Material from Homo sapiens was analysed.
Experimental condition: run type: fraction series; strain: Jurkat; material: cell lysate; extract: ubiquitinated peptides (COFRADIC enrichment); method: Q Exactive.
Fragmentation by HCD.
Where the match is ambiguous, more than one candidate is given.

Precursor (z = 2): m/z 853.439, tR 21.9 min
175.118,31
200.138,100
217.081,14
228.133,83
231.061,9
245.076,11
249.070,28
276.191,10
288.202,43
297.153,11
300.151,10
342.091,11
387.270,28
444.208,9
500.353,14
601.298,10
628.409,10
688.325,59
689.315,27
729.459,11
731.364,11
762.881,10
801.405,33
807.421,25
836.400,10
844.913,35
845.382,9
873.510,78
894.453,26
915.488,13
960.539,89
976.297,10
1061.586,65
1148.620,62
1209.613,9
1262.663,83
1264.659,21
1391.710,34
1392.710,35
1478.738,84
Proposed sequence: NLSENSTSGSTQLVLR
Certainty: high, 99%
Theoretical neutral mass: 1704.8642 Da
Matched intensity: 70%
Stretches of unproven order: N1-L2, G9-S10
Matched peaks:
y1 175.118
a2 200.138
internal SE 217.081
b2 228.133
y2 288.202
b3-18 297.153
y3 387.270
b4 444.208
y4 500.353
y5 628.409
y6 729.459
y14-17^2+ 731.364
y8 873.510
y9 960.539
y10 1061.586
y11 1148.620
y12 1262.663
y13 1391.710
y13 iso1 1392.710
y14 1478.738